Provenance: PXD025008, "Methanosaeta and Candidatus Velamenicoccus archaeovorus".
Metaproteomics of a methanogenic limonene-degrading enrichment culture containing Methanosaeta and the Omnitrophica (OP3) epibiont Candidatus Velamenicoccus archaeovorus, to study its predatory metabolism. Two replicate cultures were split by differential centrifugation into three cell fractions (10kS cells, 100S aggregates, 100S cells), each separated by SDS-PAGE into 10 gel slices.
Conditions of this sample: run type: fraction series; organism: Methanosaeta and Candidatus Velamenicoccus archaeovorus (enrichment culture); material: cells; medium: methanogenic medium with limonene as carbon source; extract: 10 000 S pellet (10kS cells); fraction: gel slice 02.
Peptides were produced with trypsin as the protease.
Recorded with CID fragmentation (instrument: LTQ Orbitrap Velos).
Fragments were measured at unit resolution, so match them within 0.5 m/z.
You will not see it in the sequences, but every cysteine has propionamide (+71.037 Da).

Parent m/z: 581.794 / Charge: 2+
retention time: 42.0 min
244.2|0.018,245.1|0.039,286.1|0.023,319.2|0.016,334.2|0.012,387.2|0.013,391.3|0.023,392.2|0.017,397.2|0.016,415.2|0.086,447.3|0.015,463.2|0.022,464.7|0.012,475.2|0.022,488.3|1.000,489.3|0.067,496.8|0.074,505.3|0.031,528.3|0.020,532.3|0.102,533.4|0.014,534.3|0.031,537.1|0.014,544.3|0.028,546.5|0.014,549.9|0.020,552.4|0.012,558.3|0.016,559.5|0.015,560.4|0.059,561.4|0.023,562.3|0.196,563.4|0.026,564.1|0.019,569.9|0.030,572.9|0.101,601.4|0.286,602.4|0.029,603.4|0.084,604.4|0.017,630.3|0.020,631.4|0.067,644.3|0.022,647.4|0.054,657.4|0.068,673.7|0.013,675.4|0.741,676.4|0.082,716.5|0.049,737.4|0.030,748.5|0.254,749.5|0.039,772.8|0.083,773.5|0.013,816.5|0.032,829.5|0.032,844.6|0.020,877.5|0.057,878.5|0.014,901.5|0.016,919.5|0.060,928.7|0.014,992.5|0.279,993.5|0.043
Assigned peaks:
| m/z | ion |
|---|---|
| 244.2 | y2 |
| 286.1 | b3 |
| 391.3 | y3 |
| 415.2 | b4 |
| 488.3 | y4 |
| 489.3 | y4+i |
| 496.8 | y8²⁺ |
| 534.3 | a5 |
| 544.3 | b5-H2O |
| 562.3 | b5 |
| 563.4 | b5+i |
| 572.9 | parent-H2O²⁺ |
| 601.4 | y5 |
| 602.4 | y5+i |
| 647.4 | a6 |
| 657.4 | b6-H2O |
| 675.4 | b6 |
| 676.4 | b6+i |
| 748.5 | y6 |
| 749.5 | y6+i |
| 877.5 | y7 |
| 878.5 | y7+i |
| 919.5 | b8 |
| 992.5 | y8 |
| 993.5 | y8+i |
Rank 1: AVDEFIPM(ox)PK (0.99)
PTMs: oxidation on M8 | Molecular formula: C53H83N11O16S | Calculated mass: 1161.5740 Da | Intensity explained: 77% | Backbone bonds with an ion: 7 of 9 | Measured neutral mass: 1161.573 Da | Stretches of unproven order: A1-V2, P9-K10